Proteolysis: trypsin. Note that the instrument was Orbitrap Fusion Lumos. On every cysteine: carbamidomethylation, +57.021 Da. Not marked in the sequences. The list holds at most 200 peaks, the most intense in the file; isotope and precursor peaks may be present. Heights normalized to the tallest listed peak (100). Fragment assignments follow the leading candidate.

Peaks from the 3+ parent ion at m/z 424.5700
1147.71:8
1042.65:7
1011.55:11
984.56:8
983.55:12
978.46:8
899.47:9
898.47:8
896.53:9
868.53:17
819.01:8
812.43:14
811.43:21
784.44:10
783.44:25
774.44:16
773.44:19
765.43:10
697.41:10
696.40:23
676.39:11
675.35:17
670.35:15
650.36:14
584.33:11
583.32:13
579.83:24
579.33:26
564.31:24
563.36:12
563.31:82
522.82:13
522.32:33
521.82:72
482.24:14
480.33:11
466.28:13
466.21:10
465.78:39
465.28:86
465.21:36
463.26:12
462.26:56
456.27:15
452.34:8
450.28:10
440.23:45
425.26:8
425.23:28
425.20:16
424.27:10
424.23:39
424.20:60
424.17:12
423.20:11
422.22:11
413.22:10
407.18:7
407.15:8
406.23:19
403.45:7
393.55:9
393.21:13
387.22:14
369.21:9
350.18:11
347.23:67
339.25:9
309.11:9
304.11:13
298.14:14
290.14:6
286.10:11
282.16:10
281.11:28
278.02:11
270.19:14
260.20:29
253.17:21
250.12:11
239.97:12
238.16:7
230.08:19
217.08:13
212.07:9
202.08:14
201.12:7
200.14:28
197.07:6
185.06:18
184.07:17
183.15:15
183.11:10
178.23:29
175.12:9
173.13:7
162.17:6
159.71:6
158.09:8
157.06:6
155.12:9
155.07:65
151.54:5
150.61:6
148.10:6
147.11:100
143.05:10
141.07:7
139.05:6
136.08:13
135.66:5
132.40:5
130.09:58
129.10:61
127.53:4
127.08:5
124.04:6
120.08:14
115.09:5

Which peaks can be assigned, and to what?
147.11 (y(1) +K); 260.20 (y(2) +L); 347.23 (y(3) +S); 462.26 (y(4) +D); 563.31 (y(5) +T); 282.16 (y(5)(2+)); 676.39 (y(6) +L); 773.44 (y(7) +P); 387.22 (y(7)(2+)); 465.28 (y(8)(2+) +R); 521.82 (y(9)(2+) +I); 579.33 (y(10)(2+) +D); 230.08 (b(2) +ND); 129.10 (y(1)-H2O); 130.09 (y(1)-NH3); 456.27 (y(8)-H2O(2+)); 212.07 (b(2)-H2O); 482.24 (b(4)-NH3); 202.08 (a(2)); 173.13 (SL-CO internal); 183.11 (SL-H2O internal); 201.12 (SL internal); 217.08 (TD internal); 270.19 (IR internal); 286.10 (TDS-H2O internal); 304.11 (TDS internal); 480.33 (IRPL internal); 463.26 (y(4) isotope); 465.78 (y(8)(2+) isotope); 466.28 (y(8)(2+) 2nd isotope); 522.32 (y(9)(2+) isotope); 522.82 (y(9)(2+) 2nd isotope); 564.31 (y(5) isotope); 579.83 (y(10)(2+) isotope); 774.44 (y(7) isotope)

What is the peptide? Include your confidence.
NDIRPLTDSLK
How sure: near certain, 99%

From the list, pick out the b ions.
b2.

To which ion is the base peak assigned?
The ion y(1) accounts for m/z 147.11: the last residue (K), charge 1+.

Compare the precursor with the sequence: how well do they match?
Calculated m/z 424.5700 implies an error of 0.0 ppm.

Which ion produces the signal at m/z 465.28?
The ion y(8)(2+) accounts for m/z 465.28: the last 8 residues (RPLTDSLK), charge 2+.